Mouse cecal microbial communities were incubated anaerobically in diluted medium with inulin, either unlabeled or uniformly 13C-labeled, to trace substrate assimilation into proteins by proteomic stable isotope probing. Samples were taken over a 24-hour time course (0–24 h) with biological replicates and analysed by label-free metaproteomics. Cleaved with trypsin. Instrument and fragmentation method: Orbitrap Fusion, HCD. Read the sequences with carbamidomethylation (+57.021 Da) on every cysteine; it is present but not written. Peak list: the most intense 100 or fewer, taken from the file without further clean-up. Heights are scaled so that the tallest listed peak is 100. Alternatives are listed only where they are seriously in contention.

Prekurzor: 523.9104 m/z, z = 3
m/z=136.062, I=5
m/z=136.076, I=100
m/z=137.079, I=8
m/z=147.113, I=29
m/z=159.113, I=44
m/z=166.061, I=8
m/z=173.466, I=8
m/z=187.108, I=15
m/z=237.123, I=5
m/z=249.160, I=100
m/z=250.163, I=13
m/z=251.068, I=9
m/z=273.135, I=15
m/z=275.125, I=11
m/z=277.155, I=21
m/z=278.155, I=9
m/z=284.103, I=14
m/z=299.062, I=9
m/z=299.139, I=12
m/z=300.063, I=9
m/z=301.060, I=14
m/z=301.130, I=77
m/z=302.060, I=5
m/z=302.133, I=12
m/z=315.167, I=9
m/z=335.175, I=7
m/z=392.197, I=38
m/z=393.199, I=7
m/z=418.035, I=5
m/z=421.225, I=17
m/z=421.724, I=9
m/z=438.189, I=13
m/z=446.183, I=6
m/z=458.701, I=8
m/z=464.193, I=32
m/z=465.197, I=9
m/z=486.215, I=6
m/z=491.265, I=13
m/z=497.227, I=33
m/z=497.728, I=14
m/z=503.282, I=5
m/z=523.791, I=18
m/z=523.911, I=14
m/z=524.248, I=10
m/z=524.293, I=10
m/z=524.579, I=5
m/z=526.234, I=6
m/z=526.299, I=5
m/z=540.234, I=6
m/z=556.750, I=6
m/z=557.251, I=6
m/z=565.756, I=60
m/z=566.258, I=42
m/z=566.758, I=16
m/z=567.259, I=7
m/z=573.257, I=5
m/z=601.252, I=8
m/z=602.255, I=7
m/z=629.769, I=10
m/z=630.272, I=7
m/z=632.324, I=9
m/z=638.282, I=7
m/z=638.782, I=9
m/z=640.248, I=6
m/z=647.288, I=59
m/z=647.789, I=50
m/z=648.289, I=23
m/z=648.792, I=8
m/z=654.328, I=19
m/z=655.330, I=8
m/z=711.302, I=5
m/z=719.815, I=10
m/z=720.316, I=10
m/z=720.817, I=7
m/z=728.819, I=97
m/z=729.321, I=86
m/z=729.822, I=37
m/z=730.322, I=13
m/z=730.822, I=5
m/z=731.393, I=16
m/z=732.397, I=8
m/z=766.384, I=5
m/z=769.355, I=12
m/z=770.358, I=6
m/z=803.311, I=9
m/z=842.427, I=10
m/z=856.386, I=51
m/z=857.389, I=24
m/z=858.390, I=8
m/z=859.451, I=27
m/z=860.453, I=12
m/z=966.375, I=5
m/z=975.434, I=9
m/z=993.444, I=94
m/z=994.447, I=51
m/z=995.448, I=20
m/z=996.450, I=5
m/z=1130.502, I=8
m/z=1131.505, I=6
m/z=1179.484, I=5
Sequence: IYYHHSDYVGGMK - very strong
Explained intensity: 79% | Backbone bonds with an ion: 12 of 12 | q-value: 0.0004 | Neutral mass: 1568.709 Da | Residues the ladder does not order: none
Assigned peaks:
imm Y: 136.076
imm Y iso1: 137.079
y(1): 147.113
a(2): 249.160
a(2) iso1: 250.163
internal-YH-CO: 273.135
internal-HH: 275.125
b(2): 277.155
y(2): 278.155
internal-YH: 301.130
internal-YH iso1: 302.133
y(3): 335.175
y(4): 392.197
y(4) iso1: 393.199
internal-YHH: 438.189
b(7)^2+: 458.701
internal-YYH: 464.193
internal-SDYV: 465.197
y(12)^3+: 486.215
y(5): 491.265
y(9)^2+: 497.227
y(9)^2+ iso1: 497.728
p^3+: 523.911
p^3+ iso1: 524.248
p^3+ iso2: 524.579
b(8)^2+: 540.234
y(10)-H2O^2+: 556.750
y(10)-H2O^2+ iso1: 557.251
y(10)^2+: 565.756
y(10)^2+ iso1: 566.258
y(10)^2+ iso2: 566.758
y(10)^2+ iso3: 567.259
internal-YYHH: 601.252
y(11)-H2O^2+: 638.282
y(11)-H2O^2+ iso1: 638.782
y(11)^2+: 647.288
y(11)^2+ iso1: 647.789
y(11)^2+ iso2: 648.289
y(11)^2+ iso3: 648.792
y(6): 654.328
y(6) iso1: 655.330
y(12)-H2O^2+: 719.815
y(12)-H2O^2+ iso1: 720.316
y(12)-H2O^2+ iso2: 720.817
y(12)^2+: 728.819
y(12)^2+ iso1: 729.321
y(12)^2+ iso2: 729.822
y(12)^2+ iso3: 730.322
y(7): 769.355
y(7) iso1: 770.358
y(8): 856.386
y(8) iso1: 857.389
y(8) iso2: 858.390
y(9)-H2O: 975.434
y(9): 993.444
y(9) iso1: 994.447
y(9) iso2: 995.448
y(9) iso3: 996.450
y(10): 1130.502
y(10) iso1: 1131.505